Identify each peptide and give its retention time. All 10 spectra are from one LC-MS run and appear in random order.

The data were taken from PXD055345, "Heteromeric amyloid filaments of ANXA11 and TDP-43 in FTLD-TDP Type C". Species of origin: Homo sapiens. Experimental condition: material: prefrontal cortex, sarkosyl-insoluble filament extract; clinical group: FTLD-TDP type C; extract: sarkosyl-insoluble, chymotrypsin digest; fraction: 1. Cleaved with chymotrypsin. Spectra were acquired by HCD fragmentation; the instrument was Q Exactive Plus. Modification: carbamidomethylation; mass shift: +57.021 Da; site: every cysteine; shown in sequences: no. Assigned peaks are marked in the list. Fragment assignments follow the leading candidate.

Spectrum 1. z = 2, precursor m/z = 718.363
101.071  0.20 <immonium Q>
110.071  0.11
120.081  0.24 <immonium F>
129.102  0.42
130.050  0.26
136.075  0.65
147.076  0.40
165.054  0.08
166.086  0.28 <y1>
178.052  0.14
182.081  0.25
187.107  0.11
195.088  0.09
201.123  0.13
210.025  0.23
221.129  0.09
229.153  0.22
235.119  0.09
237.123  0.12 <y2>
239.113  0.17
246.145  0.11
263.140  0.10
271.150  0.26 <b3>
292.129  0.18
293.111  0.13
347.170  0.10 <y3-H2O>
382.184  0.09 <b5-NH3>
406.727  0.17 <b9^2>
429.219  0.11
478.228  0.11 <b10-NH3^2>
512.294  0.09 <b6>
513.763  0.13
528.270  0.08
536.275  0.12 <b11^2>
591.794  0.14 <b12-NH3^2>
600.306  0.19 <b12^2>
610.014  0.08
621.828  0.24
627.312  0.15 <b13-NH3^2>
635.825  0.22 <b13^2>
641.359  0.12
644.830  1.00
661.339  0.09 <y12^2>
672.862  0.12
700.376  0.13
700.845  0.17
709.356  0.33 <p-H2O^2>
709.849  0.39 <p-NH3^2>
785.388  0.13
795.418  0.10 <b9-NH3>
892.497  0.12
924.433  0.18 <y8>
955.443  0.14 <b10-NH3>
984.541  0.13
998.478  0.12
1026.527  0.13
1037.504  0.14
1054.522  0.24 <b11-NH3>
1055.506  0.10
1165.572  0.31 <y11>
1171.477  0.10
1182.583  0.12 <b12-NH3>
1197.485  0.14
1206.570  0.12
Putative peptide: GGRGALGSRCVQAF, probability 99%
Retention time: 42.0 min

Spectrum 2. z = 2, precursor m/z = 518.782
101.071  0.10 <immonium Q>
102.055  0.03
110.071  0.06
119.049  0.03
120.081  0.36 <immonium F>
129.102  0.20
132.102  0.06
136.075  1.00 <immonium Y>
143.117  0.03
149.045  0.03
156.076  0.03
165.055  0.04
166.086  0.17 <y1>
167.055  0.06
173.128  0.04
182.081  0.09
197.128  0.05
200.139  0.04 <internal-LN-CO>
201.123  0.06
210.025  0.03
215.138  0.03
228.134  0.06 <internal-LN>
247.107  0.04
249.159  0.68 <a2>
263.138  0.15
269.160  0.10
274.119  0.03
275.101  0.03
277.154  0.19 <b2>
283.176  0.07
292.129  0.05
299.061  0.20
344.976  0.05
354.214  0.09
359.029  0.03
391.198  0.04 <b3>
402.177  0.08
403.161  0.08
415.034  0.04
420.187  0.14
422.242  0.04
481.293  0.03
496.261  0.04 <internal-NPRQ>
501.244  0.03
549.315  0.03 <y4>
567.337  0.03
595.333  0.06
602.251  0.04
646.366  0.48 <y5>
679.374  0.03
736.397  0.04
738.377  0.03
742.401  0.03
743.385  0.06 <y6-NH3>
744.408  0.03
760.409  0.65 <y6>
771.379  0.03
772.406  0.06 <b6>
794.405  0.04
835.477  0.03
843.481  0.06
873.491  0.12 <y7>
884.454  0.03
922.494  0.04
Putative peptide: YLNPRQVF, probability 99%
Retention time: 72.0 min

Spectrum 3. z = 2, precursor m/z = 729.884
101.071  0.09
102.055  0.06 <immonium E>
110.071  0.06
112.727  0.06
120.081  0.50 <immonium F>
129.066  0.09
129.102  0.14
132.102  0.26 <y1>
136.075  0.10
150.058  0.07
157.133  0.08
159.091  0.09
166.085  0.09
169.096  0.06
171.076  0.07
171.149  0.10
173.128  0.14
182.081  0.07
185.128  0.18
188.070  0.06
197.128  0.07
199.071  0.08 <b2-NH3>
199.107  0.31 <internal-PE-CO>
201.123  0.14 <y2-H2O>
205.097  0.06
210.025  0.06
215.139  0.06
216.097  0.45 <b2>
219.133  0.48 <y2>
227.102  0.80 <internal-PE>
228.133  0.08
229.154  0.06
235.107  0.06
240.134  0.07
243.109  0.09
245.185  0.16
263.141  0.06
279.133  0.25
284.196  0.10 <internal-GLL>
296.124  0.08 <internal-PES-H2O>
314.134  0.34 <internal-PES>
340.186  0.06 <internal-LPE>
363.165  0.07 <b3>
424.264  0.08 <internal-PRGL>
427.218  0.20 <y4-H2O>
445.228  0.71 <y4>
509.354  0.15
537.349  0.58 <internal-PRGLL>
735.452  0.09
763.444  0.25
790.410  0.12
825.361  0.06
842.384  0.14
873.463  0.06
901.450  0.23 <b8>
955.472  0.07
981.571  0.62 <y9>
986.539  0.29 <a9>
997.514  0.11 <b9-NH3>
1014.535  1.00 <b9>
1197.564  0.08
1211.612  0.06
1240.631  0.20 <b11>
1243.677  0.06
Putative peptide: TNFDPRGLLPESL, probability 99%
Retention time: 96.5 min

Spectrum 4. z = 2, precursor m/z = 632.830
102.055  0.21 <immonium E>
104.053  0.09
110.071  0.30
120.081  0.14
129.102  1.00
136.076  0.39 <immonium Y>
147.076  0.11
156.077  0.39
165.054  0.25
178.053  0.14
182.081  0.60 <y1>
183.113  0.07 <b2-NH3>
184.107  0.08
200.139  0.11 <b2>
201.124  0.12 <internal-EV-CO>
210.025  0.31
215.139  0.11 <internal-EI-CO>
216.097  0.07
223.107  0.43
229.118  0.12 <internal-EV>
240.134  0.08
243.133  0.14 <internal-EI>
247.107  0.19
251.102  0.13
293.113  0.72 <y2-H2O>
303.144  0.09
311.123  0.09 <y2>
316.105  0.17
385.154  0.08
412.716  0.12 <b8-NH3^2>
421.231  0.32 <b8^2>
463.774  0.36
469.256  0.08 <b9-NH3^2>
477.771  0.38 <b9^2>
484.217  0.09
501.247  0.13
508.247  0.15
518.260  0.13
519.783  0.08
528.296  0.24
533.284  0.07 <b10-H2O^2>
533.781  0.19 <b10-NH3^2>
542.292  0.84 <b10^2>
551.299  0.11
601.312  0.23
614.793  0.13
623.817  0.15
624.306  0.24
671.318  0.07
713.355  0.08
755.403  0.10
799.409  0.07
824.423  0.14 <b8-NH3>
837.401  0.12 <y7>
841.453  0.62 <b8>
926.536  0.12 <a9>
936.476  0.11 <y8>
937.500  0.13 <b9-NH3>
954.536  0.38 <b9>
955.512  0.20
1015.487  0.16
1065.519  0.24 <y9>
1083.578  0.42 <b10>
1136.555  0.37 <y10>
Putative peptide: KAEVRGAEIEY, probability 99%
Retention time: 34.4 min

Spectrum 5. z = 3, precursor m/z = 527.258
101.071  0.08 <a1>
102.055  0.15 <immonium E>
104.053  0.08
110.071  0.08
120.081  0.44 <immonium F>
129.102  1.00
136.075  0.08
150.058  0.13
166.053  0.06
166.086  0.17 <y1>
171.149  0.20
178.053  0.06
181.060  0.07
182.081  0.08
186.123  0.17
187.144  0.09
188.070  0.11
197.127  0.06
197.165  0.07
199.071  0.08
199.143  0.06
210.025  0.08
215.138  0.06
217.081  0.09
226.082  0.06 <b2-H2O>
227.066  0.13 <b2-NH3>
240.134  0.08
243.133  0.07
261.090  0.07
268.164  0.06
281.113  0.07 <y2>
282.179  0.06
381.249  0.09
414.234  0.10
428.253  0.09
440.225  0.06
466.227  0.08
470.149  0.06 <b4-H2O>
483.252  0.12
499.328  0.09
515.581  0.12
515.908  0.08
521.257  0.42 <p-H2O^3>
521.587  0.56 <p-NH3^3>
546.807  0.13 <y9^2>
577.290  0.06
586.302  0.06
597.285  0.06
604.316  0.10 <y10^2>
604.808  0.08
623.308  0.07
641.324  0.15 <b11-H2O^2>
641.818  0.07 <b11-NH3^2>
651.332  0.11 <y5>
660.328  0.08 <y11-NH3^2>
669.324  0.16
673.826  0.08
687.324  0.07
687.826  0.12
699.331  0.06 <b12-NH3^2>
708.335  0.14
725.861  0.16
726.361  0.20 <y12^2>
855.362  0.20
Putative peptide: QDEDGKKQLEKDF, probability 99%
Retention time: 29.5 min

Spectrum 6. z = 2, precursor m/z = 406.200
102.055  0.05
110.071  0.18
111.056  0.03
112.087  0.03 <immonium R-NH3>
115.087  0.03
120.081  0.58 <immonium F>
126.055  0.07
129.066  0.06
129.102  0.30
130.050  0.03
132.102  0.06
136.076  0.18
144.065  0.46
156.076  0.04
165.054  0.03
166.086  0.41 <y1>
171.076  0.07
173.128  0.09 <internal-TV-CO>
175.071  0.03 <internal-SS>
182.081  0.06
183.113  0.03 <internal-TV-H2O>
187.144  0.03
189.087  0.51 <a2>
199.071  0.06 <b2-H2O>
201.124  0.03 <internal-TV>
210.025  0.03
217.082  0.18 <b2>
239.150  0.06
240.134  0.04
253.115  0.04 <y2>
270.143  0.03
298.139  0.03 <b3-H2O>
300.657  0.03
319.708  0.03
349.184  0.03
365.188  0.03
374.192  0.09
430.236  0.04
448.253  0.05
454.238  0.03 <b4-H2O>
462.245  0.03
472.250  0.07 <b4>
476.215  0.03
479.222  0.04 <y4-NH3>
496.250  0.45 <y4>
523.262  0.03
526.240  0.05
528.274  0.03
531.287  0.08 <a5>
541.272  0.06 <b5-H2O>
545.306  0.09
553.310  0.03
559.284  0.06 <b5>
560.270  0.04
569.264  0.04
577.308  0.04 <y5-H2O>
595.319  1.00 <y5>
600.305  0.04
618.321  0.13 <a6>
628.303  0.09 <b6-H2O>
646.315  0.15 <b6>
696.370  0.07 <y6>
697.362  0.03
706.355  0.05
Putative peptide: DTVRSSF, probability 99%
Retention time: 26.7 min

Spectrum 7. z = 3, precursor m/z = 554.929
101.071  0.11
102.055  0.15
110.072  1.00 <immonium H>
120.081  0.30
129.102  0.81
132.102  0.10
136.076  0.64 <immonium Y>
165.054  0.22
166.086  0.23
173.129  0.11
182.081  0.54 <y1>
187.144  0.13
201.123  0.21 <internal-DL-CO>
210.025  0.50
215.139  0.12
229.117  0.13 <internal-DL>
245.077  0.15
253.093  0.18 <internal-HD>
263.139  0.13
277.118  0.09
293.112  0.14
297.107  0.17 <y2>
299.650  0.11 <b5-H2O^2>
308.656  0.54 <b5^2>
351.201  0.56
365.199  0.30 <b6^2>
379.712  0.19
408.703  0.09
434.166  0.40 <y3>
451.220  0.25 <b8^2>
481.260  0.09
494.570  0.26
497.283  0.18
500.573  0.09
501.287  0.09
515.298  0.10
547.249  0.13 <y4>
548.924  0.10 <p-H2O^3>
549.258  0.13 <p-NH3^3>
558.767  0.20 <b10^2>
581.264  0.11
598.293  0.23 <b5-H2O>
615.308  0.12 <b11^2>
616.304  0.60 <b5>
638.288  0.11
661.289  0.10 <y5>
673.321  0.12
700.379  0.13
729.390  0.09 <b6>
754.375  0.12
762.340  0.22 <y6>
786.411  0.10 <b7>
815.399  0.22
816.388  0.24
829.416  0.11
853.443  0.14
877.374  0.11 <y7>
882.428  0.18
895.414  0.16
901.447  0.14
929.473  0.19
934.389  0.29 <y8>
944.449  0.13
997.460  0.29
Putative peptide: TRKDDLGDTNLHDY, probability 99%
Retention time: 37.8 min

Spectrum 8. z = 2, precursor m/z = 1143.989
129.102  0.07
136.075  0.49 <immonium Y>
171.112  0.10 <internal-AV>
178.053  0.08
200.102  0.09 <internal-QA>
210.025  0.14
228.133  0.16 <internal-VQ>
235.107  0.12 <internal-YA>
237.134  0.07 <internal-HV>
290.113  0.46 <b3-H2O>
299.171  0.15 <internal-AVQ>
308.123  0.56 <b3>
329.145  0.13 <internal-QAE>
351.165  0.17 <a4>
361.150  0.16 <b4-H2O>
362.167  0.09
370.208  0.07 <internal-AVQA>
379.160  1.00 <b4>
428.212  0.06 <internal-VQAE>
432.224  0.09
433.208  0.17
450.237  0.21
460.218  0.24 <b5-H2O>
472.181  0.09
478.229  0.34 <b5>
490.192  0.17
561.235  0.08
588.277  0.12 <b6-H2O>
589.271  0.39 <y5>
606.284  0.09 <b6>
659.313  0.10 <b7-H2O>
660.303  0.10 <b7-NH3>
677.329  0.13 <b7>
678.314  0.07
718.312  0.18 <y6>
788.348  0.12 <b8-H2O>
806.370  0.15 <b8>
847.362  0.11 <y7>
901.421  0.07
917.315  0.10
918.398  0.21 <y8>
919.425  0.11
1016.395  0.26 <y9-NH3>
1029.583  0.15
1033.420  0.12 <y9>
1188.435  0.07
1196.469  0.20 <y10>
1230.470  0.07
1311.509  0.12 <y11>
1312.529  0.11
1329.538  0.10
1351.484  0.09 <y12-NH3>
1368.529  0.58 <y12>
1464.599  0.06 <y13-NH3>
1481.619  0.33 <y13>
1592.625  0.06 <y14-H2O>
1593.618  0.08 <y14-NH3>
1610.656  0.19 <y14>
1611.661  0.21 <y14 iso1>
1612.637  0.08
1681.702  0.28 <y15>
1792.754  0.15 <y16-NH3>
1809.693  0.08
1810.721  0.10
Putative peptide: GSYAVQAELGDYDAEEHVGNY, probability 99%
Retention time: 83.2 min

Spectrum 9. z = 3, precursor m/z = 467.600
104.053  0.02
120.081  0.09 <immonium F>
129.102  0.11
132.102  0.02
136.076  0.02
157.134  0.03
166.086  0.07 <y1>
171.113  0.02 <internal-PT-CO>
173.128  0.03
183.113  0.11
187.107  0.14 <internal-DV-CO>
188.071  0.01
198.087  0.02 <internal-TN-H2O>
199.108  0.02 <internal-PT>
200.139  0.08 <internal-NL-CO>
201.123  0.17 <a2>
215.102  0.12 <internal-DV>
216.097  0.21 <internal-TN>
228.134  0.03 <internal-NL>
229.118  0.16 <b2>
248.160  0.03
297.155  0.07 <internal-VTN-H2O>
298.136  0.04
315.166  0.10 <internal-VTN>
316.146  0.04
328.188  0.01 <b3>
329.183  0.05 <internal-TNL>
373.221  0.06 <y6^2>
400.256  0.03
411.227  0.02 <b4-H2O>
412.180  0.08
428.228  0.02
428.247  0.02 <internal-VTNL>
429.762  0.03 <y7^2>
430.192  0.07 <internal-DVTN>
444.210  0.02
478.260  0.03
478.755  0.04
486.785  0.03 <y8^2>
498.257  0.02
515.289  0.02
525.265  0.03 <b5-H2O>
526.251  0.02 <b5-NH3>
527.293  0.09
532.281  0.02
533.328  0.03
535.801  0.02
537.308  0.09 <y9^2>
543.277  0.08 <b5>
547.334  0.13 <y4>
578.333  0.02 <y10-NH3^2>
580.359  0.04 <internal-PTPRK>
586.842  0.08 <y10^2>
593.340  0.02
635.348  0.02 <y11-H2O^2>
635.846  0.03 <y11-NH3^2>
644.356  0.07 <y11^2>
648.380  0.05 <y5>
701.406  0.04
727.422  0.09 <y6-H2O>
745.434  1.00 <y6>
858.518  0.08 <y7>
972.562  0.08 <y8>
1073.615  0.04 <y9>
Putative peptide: IDVTNLPTPRKF, probability 99%
Retention time: 74.7 min

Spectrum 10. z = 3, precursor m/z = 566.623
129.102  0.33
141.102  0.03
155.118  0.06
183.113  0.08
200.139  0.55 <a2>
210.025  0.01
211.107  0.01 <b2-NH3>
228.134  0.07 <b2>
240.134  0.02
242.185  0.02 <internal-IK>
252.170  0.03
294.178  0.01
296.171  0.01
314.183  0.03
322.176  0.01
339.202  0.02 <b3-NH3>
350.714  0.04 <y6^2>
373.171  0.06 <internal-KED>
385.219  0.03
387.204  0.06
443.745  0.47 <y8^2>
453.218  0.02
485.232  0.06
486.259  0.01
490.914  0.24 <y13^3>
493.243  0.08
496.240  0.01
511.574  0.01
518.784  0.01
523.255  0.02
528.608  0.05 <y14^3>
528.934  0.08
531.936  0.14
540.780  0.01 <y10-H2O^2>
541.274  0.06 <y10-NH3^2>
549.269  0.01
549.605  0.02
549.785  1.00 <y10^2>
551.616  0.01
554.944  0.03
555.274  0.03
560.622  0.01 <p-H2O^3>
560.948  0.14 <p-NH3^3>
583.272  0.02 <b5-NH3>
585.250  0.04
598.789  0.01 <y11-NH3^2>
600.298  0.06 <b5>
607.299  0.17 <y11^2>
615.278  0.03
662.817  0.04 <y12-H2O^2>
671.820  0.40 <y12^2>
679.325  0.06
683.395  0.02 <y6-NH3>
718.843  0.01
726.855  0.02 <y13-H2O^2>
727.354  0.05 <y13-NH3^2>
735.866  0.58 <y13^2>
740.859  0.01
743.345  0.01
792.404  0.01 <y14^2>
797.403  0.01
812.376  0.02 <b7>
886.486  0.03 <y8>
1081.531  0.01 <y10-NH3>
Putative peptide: NIKEDPDGENARRAL, probability 99%
Retention time: 25.8 min